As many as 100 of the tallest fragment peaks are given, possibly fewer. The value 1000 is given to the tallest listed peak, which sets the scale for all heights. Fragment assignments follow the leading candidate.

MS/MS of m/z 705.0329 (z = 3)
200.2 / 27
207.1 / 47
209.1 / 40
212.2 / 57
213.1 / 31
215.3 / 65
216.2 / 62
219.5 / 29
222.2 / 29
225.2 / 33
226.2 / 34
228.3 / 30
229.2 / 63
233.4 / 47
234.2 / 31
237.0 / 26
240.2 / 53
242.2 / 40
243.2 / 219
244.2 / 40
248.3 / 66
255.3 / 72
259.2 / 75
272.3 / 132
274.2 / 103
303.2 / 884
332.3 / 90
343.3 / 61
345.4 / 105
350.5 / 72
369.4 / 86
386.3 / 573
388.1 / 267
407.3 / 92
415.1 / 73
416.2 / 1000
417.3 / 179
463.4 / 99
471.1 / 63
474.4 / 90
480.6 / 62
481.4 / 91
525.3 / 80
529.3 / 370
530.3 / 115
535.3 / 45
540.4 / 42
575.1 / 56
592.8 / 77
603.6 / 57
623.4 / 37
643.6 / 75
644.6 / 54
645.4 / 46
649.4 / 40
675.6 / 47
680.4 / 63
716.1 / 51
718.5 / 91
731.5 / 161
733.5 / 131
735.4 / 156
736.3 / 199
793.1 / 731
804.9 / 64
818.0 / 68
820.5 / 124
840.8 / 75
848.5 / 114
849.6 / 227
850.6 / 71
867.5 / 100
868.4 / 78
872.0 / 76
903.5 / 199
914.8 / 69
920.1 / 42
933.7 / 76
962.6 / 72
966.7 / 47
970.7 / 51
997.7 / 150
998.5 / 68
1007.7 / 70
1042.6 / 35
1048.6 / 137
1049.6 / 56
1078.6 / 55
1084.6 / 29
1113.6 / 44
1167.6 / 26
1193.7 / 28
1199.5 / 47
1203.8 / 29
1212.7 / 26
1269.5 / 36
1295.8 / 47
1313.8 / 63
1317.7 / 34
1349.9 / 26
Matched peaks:
272.3 y2
386.3 y3
848.5 y7
643.6 y11 2+
735.4 y13 2+
793.1 y14 2+
849.6 y15 2+
303.2 b2
416.2 b3
529.3 b4
731.5 b6
733.5 y6-H2O
417.3 b3 isotope
530.3 b4 isotope
Putative peptide: [Acetyl]-MELLDSPAPLRPLHDNPR (prob. 99%)
Theoretical neutral mass: 2112.0786 Da
Matched intensity: 46%
Backbone bonds with an ion: 9 of 17
Organism: Gallus gallus
Observed mass: 2112.077 Da

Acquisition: The analysed material came from Gallus gallus. Protease used: trypsin. Spectra from LTQ Orbitrap Velos. Fragment tolerance: 0.5 m/z.